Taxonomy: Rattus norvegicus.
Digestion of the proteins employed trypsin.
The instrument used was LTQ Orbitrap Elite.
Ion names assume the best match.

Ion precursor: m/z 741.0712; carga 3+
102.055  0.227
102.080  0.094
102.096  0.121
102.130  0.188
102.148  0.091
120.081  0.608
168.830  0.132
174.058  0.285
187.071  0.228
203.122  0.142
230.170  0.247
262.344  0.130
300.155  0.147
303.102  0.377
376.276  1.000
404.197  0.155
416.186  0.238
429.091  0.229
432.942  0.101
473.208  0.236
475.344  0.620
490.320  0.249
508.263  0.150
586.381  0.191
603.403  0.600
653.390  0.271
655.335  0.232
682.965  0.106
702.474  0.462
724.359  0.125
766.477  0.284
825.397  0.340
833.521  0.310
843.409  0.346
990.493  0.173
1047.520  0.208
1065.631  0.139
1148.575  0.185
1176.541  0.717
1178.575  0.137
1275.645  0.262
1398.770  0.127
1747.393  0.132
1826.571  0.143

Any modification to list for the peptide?
Affirmative: a TMT 6/10/11-plex tag on the N-terminus and a TMT 6/10/11-plex tag on K15.

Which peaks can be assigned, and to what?
376.276 y1; 475.344 y2; 603.403 y3; 702.474 y4; 833.521 y5; 508.263 b2; 655.335 b3; 843.409 b5; 990.493 b6; 1176.541 b8; 586.381 y3-NH3; 724.359 b4-H2O; 825.397 b5-H2O; 187.071 int. GE; 102.055 imm. E; 120.081 imm. F; 230.170 cleaved tag

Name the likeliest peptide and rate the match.
[+229.1629]-DYFSTFGEVLMVQVK[+229.1629]
Estimated confidence: 99%

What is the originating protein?
TAR DNA-binding protein 43 (Tardbp, A0A8I6GLU8), residues 122 to 136.

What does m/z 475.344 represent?
Ion y2 is the peak at m/z 475.344: the last 2 residues (VK), charge 1+.

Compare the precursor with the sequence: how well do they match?
m/z (calc) = 741.0708; error = +0.5 ppm.